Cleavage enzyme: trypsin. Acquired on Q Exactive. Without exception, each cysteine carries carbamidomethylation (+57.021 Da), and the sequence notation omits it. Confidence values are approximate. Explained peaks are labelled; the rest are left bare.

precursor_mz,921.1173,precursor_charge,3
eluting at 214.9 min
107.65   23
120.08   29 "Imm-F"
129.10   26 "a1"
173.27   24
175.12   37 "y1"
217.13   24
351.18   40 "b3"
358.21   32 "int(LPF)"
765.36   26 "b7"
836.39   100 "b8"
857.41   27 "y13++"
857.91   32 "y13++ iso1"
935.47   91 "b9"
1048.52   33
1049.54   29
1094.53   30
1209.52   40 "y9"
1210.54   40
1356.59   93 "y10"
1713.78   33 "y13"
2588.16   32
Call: [+43.0058]-LGHVEDAAVLPFLFDEQYNTFHR
Confidence in the match: speculative, 35%
Measured neutral mass: 2760.330 Da